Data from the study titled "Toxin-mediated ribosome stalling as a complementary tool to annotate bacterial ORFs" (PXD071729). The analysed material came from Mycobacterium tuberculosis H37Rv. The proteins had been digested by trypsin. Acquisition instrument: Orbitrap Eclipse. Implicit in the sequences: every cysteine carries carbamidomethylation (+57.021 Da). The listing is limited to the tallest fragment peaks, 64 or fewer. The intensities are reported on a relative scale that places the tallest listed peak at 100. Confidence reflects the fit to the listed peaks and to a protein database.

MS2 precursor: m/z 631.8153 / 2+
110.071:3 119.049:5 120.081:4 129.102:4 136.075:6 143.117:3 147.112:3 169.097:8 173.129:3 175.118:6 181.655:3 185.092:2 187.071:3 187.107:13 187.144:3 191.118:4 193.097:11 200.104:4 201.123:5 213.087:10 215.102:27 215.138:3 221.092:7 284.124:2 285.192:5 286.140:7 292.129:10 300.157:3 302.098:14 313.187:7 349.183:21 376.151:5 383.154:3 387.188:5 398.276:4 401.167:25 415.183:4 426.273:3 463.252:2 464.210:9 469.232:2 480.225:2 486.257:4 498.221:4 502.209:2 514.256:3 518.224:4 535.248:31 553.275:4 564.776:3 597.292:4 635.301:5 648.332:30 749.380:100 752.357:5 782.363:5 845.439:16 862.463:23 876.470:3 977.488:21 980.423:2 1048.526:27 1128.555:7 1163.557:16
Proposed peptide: VDADITIADSSR
Probability correct: 0.99
Molecular formula: C51H87N15O22
Calculated mass: 1261.6150 Da
Intensity explained: 72%
Protein match: Probable membrane glycine and proline rich protein (Rv1097c, O53445)
Position in protein: 235-246
Ions assigned: {"y_1": 175.118, "DA internal": 187.071, "a_2": 187.107, "IT-CO internal": 187.144, "b_2": 215.102, "IT internal": 215.138, "b_3": 286.140, "ADI internal": 300.157, "DAD internal": 302.098, "y_3": 349.183, "b_4-H2O": 383.154, "IADS internal": 387.188, "b_4": 401.167, "DADI internal": 415.183, "y_4": 464.210, "a_5": 486.257, "b_5": 514.256, "y_5-NH3": 518.224, "y_5": 535.248, "b_6-H2O": 597.292, "y_6": 648.332, "y_7": 749.380, "y_8-NH3": 845.439, "y_8": 862.463, "y_9": 977.488, "y_10": 1048.526, "y_11": 1163.557}